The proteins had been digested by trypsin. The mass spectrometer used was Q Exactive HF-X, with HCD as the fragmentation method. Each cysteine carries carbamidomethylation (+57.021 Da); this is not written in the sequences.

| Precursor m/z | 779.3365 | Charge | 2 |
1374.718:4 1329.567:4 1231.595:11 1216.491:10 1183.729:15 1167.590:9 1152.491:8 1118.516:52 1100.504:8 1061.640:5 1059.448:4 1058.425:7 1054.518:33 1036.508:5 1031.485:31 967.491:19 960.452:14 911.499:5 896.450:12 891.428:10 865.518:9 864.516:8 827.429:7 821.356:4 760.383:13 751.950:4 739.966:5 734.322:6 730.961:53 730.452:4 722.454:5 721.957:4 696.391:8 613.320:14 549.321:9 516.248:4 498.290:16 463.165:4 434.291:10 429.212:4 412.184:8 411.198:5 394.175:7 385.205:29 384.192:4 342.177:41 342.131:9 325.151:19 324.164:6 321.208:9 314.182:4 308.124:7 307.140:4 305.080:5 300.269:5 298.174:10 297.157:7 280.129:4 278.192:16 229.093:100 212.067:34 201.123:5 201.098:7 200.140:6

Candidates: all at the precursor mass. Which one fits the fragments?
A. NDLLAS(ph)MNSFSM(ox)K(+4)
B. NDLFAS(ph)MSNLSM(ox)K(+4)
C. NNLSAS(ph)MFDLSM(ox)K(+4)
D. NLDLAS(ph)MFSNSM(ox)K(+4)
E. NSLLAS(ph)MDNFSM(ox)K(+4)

C: NNLSAS(ph)MFDLSM(ox)K(+4). Number of matched b and y ions: 2 for A, 3 for B, 12 for C, 2 for D and 2 for E.

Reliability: almost certain
Fragment matches:
- a(2)+, 201.098
- int(LS), 201.123
- b(2)-NH3+, 212.067
- b(2)+, 229.093
- y(2)+, 298.174
- a(3)+, 314.182
- y(3)-CH4SO+, 321.208
- b(3)-H2O+, 324.164
- b(3)-NH3+, 325.151
- b(3)+, 342.177
- y(3)+, 385.205
- b(4)-H2O+, 411.198
- b(4)-NH3+, 412.184
- b(4)+, 429.212
- y(4)-CH4SO+, 434.291
- y(4)+, 498.290
- y(9)-H3PO4++, 516.248
- y(5)-CH4SO+, 549.321
- y(5)+, 613.320
- y(6)-CH4SO+, 696.391
- y(6)+, 760.383
- y(7)-CH4SO+, 827.429
- y(7)+, 891.428
- y(8)-H3PO4+, 960.452
- y(9)-H3PO4+, 1031.485
- y(8)+, 1058.425
- y(10)-H3PO4+, 1118.516
- y(10)-CH4SO+, 1152.491
- y(10)+, 1216.491
- y(11)-H3PO4+, 1231.595
- y(11)+, 1329.567